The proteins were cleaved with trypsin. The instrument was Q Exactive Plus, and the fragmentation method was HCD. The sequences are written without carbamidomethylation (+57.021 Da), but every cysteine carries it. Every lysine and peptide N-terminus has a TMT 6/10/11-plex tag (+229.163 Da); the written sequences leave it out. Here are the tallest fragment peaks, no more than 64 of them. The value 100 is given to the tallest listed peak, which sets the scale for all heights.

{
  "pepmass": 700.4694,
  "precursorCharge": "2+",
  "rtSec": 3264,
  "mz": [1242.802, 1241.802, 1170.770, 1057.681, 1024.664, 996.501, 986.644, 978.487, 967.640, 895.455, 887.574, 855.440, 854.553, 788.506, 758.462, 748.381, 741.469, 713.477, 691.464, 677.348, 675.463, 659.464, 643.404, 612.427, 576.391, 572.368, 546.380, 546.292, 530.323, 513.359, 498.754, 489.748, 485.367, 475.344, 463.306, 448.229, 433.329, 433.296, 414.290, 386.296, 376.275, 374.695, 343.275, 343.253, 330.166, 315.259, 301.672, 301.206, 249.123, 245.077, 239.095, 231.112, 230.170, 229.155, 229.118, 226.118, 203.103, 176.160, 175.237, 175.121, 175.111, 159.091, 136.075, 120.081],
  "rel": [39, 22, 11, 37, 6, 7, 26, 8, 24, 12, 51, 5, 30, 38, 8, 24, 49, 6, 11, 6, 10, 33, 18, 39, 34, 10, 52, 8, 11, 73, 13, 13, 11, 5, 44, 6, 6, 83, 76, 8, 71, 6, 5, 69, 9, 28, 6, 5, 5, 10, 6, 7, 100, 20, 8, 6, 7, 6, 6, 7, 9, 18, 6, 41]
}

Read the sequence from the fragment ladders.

Precursor (2+) at m/z 700.4694: neutral mass 1398.924 Da.

Starting from water plus a proton (19.018), the y series reads from the C-terminus:
y1 376.275: +357.257 = K(+229.16)
y2 433.296: +57.021 = G
y3 546.380: +113.084 = L/I
y4 659.464: +113.084 = L/I
y5 788.506: +129.042 = E
y6 887.574: +99.068 = V
y7 986.644: +99.070 = V
y8 1057.681: +71.037 = A
MH+ exceeds the last y ion by 342.25, corresponding to L/I with the terminal +229.16

b ions read from the N-terminal end; the starting point is a proton (1.007):
b1 343.253: +342.246 = L/I with the terminal +229.16
b2 414.290: +71.037 = A
b3 513.359: +99.069 = V
b4 612.427: +99.068 = V
b5 741.469: +129.042 = E
b6 854.553: +113.084 = L/I
b7 967.640: +113.087 = L/I
b8 1024.664: +57.024 = G
Step from the final b ion to the whole peptide (MH+ - H2O): 357.26 = K(+229.16)

The matched peptide is LAVVEILGK, calculated mass 1398.922 Da. Telling L from I takes more than these masses.

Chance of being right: 0.99
Fragment matches:
  229.118 int VE
  230.170 tag ion
  315.259 a1+
  343.253 b1+
  376.275 y1+
  386.296 a2+
  414.290 b2+
  433.296 y2+
  485.367 a3+
  513.359 b3+
  546.380 y3+
  612.427 b4+
  659.464 y4+
  691.464 precursor-H2O++
  713.477 a5+
  741.469 b5+
  788.506 y5+
  854.553 b6+
  887.574 y6+
  967.640 b7+
  986.644 y7+
  1024.664 b8+
  1057.681 y8+
Probable second peptide in the scan: GENFAFTIDEAVLSK/3 at m/z 700.39, with y2+ 463.306, y3+ 576.391, y4+ 675.463, b4+ 677.348, b5+ 748.381, b6+ 895.455, b7+ 996.501